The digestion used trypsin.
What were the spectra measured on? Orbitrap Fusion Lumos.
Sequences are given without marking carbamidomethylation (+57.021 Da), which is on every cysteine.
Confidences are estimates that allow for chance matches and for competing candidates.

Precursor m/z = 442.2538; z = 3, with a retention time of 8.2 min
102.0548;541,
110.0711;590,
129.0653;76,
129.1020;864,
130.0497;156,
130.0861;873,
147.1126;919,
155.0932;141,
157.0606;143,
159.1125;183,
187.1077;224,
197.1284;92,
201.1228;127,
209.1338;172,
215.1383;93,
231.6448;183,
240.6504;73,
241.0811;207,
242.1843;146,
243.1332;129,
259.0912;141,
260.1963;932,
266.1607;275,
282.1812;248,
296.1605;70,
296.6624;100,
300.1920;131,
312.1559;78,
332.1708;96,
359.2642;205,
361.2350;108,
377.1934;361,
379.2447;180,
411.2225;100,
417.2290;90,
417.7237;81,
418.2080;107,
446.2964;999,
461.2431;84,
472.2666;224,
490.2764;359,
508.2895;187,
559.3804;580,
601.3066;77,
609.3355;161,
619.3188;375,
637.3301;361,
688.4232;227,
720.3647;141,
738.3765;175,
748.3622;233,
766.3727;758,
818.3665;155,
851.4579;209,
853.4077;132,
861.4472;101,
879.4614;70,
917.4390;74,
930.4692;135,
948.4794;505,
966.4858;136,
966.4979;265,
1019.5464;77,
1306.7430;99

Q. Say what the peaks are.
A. y(1) +K = 147.1126 | y(2) +L = 260.1963 | y(3) +V = 359.2642 | y(4) +S = 446.2964 | y(5) +L = 559.3804 | y(6) +E = 688.4232 | b(2) +HK = 266.1607 | b(3) +L = 379.2447 | b(4) +E = 508.2895 | b(5) +E = 637.3301 | b(6) +E = 766.3727 | b(7) +L = 879.4614 | b(8) +S = 966.4858 | y(1)-H2O = 129.1020 | y(1)-NH3 = 130.0861 | y(2)-H2O = 242.1843 | y(4)-NH3++ = 215.1383 | b(3)-H2O = 361.2350 | b(4)-H2O = 490.2764 | b(5)-H2O = 619.3188 | b(6)-H2O = 748.3622 | b(7)-H2O = 861.4472 | b(8)-H2O = 948.4794 | a(5) = 609.3355 | a(6) = 738.3765 | a(7) = 851.4579 | int. SV-CO = 159.1125 | int. SV = 187.1077 | int. LS = 201.1228 | int. EE-H2O = 241.0811 | int. LE = 243.1332 | int. EE = 259.0912 | int. LSV-H2O = 282.1812 | int. LSV = 300.1920 | imm. E = 102.0548 | imm. H = 110.0711

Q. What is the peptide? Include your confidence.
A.
1. HKLEEELSVLK [0.99]

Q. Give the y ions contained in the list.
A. y1, y2, y3, y4, y5 and y6.

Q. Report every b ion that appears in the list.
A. b2, b3, b4, b5, b6, b7 and b8.